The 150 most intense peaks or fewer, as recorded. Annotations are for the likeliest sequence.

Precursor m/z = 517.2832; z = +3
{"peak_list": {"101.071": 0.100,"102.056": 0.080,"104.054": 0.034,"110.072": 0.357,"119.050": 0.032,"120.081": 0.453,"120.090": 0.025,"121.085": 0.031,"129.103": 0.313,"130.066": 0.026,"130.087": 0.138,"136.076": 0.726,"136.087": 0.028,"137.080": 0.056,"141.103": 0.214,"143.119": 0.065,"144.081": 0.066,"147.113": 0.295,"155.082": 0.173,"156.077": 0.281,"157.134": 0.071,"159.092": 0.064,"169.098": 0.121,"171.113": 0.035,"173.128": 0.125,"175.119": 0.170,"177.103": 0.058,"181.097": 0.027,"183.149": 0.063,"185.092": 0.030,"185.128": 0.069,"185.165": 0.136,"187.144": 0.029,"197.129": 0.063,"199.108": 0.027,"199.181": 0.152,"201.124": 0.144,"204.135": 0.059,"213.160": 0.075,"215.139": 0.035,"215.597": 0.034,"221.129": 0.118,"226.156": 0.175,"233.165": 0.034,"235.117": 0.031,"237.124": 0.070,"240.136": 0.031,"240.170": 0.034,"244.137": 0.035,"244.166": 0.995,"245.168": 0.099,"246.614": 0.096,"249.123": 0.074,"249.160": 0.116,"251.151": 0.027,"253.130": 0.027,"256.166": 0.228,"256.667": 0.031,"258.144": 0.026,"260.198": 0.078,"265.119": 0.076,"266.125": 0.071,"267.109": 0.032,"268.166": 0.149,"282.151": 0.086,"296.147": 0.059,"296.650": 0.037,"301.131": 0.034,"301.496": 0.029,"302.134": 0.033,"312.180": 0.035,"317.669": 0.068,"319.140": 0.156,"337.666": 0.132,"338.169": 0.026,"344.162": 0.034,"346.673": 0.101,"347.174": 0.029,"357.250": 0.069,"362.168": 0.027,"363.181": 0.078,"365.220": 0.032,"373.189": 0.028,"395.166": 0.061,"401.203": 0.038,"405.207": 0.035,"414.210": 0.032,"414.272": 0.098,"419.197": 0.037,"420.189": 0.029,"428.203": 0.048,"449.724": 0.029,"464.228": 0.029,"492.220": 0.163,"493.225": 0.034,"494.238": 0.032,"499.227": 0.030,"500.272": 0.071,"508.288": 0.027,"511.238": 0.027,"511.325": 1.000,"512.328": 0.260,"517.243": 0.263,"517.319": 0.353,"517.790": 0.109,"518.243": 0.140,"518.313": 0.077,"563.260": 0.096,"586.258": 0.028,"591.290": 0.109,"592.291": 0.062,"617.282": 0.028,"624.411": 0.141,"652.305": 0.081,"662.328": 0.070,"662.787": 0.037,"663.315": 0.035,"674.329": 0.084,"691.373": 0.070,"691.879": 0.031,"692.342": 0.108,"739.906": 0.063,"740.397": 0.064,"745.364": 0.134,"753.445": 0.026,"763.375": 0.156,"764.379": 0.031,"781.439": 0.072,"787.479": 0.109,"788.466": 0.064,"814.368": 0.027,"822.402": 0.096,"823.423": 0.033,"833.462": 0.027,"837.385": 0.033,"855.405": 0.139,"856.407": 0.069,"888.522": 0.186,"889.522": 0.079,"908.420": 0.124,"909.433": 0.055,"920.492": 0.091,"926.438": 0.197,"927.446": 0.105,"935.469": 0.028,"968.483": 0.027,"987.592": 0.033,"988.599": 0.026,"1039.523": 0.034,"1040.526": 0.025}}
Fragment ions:
102.056	imm. E
110.072	imm. H
129.103	y1-H2O
130.087	y1-NH3
136.076	imm. Y
137.080	imm. Y isotope
141.103	a2
143.119	int GL-CO
147.113	y1
155.082	int PG
169.098	b2
171.113	int GL
173.128	int VT-CO
201.124	int VT
226.156	y2-H2O
237.124	int TY-CO
240.136	b3
244.166	y2
245.168	y2 isotope
256.166	y5²⁺
256.667	y5²⁺ isotope
265.119	int TY
266.125	int AGH
267.109	int HE
268.166	int LPG
357.250	y3
363.181	int PAGH
365.220	int PGLP
373.189	b8-H2O²⁺
395.166	int AGHE
414.272	y4
492.220	int PAGHE
493.225	int PAGHE isotope
511.325	y5
512.328	y5 isotope
563.260	b6
591.290	int PAGHEV
592.291	int PAGHEV isotope
624.411	y6
662.328	b7
691.373	y13²⁺
691.879	y13²⁺ isotope
739.906	y14²⁺
745.364	b8-H2O
763.375	b8
764.379	b8 isotope
787.479	y7
888.522	y8
889.522	y8 isotope
908.420	b9-H2O
926.438	b9
927.446	b9 isotope
987.592	y9
988.599	y9 isotope
1039.523	b10
1040.526	b10 isotope
Possible peptides:
1. APAGHEVTYLPGLPK [firm, 99%]
Modified residues: none
Formula: C72H112N18O20
Calculated monoisotopic mass: 1548.8300 Da
Matched intensity: 57%
Bond coverage: 12 of 14
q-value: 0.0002
Observed mass: 1548.828 Da
Termini: one end was not made by the enzyme
Residues whose order the peaks leave open: G4-E6

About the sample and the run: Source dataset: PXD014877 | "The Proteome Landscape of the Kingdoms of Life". Sample conditions: organism: Gallus gallus; fraction: high-pH fraction 7. The digestion used trypsin. Instrument: Q Exactive (fragmentation by HCD).